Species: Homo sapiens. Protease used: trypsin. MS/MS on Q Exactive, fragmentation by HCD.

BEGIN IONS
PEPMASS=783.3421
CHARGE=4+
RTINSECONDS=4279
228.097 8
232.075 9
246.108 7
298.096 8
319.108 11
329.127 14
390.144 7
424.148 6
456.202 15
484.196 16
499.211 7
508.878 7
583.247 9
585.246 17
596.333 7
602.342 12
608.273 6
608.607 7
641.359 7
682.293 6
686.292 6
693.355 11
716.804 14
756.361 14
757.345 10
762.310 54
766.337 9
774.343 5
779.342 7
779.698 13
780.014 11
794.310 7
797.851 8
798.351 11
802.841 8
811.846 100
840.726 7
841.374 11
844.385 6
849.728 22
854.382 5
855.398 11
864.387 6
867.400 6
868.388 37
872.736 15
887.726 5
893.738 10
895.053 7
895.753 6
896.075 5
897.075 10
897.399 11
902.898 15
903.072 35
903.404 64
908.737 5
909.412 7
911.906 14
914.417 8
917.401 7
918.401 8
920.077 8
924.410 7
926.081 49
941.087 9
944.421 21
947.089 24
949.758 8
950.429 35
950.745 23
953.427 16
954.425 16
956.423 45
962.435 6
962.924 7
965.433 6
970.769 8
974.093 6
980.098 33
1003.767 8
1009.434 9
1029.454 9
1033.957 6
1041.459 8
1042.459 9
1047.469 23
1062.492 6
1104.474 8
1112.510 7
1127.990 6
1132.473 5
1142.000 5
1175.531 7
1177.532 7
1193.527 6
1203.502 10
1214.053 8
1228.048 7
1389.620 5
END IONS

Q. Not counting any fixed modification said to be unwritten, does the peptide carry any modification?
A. Yes. Modification(s): carbamidomethylation on C3, carbamidomethylation on C7, carbamidomethylation on C12, carbamidomethylation on C17, carbamidomethylation on C22 and carbamidomethylation on C23.

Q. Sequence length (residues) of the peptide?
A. 26 residues in total.

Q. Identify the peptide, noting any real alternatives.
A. VSC[Carbamidomethyl]HTTC[Carbamidomethyl]YRPTC[Carbamidomethyl]VISTC[Carbamidomethyl]PRPLC[Carbamidomethyl]C[Carbamidomethyl]ASS
Probability: 99%

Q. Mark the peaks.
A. {"232.075": "internal-C[Carbamidomethyl]A", "246.108": "y3-H2O", "298.096": "internal-C[Carbamidomethyl]H", "319.108": "internal-C[Carbamidomethyl]AS", "329.127": "b3-H2O", "424.148": "y4", "456.202": "a4", "484.196": "b4", "583.247": "b9++", "585.246": "b5", "608.273": "b15+++", "608.607": "b15+++ M+1", "682.293": "b11++", "686.292": "b6", "762.310": "b12++", "794.310": "y7", "802.841": "b13-H2O++", "811.846": "b13++", "849.728": "b21+++", "868.388": "b14++", "902.898": "b15-H2O++", "903.072": "b22+++", "903.404": "b15-NH3++", "911.906": "b15++", "950.429": "y8", "953.427": "b16-H2O++", "956.423": "b23+++", "962.435": "b16++", "980.098": "b24+++", "1029.454": "y9-H2O", "1047.469": "y9"}

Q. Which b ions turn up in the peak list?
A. b4, b5, b6, b9, b11, b12, b13, b14, b15, b16, b21, b22, b23 and b24.

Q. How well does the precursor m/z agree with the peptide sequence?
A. Against the calculated m/z of 783.3418, the error is +0.4 ppm.